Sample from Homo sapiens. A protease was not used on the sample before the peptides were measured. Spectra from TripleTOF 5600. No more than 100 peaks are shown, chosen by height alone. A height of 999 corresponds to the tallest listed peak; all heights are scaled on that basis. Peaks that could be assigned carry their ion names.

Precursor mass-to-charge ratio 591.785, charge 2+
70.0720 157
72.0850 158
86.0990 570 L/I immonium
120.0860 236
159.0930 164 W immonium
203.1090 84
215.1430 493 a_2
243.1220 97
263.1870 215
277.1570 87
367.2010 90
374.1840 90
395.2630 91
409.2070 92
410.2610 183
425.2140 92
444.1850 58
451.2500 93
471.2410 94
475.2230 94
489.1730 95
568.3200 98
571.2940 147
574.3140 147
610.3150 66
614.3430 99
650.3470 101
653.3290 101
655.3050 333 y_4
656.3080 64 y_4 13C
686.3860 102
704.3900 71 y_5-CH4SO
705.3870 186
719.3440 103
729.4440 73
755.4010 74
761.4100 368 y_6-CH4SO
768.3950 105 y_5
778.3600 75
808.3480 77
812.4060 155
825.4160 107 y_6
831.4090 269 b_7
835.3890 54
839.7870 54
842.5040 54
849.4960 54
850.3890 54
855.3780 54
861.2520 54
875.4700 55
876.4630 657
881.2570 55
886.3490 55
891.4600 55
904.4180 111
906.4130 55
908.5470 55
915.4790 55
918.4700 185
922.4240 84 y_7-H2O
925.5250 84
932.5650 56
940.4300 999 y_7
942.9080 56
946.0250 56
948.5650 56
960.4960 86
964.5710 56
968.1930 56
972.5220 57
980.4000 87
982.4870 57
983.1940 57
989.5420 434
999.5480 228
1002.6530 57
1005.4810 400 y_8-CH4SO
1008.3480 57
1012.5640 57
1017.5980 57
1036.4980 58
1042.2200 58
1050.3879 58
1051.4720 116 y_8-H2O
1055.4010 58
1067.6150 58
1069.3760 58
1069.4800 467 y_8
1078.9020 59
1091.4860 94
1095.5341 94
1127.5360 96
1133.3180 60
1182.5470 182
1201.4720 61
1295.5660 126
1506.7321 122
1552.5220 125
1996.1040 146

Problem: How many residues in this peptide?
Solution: The peptide is 9 residues long.

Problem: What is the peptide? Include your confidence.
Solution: LEDGIRM[Oxidation]WF
Estimated confidence: confident
Other candidates: n/a

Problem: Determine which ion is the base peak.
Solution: m/z: 940.4300 | Ion: y_7 | Description: the last 7 residues (DGIRMWF), charge 1+

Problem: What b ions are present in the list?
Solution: b7.

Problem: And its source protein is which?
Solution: Surfeit locus protein 4 (SURF4, O15260), residues 38 to 46.

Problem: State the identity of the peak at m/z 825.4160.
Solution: m/z 825.4160, ion y_6, the last 6 residues (GIRMWF), charge 1+.